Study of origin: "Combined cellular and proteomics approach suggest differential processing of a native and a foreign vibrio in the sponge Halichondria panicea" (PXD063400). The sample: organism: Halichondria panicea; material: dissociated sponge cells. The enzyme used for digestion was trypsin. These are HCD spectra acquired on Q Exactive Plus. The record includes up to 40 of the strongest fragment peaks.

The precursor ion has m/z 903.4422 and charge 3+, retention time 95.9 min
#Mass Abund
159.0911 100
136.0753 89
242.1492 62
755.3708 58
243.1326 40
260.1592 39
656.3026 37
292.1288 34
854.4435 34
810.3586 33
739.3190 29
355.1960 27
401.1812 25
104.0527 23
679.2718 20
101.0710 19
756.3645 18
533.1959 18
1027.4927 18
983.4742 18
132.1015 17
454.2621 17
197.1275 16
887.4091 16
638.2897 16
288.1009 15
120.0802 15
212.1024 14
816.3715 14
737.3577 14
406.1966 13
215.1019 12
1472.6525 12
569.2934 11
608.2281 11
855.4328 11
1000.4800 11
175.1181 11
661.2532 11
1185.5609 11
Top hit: VDWPSAVVEGGSSGSGLLTVAGDGSYQL
Assignment confidence: 0.90
Modified residues: none; Monoisotopic mass: 2707.2977 Da; Matched intensity: 74%; Measured neutral mass: 2707.305 Da; Cleavage: one end was not made by the enzyme; Residues whose order the peaks leave open: V1-D2, P4-A6, G10-G16, L17-V20, G22-Y26
Fragment ions:
132.1015	y1 +L
260.1592	y2 +Q
739.3190	y7
810.3586	y8 +A
215.1019	b2 +VD
401.1812	b3 +W
656.3026	b6 +PSA
755.3708	b7 +V
854.4435	b8 +V
983.4742	b9 +E
1472.6525	b16
242.1492	y2-H2O
243.1326	y2-NH3
406.1966	y3-NH3
638.2897	b6-H2O
737.3577	b7-H2O
292.1288	YQ internal
355.1960	PSAV internal
454.2621	PSAVV internal
101.0710	Q immonium
136.0753	Y immonium
159.0911	W immonium